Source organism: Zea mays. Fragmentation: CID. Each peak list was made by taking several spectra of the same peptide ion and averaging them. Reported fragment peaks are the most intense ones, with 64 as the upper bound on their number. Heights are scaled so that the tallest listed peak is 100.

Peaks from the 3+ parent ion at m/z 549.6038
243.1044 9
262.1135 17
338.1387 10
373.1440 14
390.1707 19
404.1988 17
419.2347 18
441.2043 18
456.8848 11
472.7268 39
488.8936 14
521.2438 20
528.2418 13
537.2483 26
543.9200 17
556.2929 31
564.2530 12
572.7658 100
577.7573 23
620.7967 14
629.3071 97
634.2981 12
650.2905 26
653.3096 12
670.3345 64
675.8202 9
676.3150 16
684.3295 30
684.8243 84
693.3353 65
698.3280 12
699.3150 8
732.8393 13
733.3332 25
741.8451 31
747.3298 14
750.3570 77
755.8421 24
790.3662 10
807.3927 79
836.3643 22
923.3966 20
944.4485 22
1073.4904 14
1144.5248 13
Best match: FNQLAEHHNHMLR
P(correct): 99%
PTMs: none | Monoisotopic mass: 1645.7896 Da | Explained intensity: 77% | Order not shown by the fragments: M11-R13
Fragment assignments:
243.1044 9 internal NQ
262.1135 17 b2
338.1387 10 internal AEH
373.1440 14 b3-NH3
390.1707 19 b3
404.1988 17 y6++
419.2347 18 y3
441.2043 18 none
456.8848 11 none
472.7268 39 y7++
488.8936 14 none
521.2438 20 none
528.2418 13 y8-H2O++
537.2483 26 y8++
543.9200 17 precursor-NH3+++
556.2929 31 y4
564.2530 12 y9-NH3++
572.7658 100 y9++
577.7573 23 none
620.7967 14 y10-NH3++
629.3071 97 y10++
634.2981 12 none
650.2905 26 none
653.3096 12 y5-NH3
670.3345 64 y5
675.8202 9 none
676.3150 16 none
684.3295 30 y11-H2O++
684.8243 84 y11-NH3++
693.3353 65 y11++
698.3280 12 none
699.3150 8 none
732.8393 13 none
733.3332 25 none
741.8451 31 y12-NH3++
747.3298 14 none
750.3570 77 y12++
755.8421 24 none
790.3662 10 y6-NH3
807.3927 79 y6
836.3643 22 none
923.3966 20 none
944.4485 22 y7
1073.4904 14 y8
1144.5248 13 y9